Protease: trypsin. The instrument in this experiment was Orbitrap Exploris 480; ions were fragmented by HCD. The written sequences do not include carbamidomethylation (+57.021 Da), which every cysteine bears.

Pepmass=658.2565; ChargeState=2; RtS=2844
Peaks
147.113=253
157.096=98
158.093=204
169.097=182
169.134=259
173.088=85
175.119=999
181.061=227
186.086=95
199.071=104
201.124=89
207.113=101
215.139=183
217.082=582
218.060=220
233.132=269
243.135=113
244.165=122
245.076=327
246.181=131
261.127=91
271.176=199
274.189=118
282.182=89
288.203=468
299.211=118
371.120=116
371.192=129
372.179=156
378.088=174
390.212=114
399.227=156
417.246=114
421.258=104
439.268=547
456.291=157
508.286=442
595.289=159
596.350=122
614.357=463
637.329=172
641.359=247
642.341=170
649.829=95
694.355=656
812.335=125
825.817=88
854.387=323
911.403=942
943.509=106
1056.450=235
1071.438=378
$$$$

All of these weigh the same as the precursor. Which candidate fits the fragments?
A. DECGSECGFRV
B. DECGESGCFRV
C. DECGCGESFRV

DECGCGESFRV, candidate C. How many b and y ions match? 6 for A, 6 for B and 9 for C.

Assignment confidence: 99%
Fragment ions: 217.082 (a2); 245.076 (b2); 274.189 (y2); 378.088 (int CGC); 421.258 (y3); 508.286 (y4); 637.329 (y5); 694.355 (y6); 854.387 (y7); 911.403 (y8); 1071.438 (y9)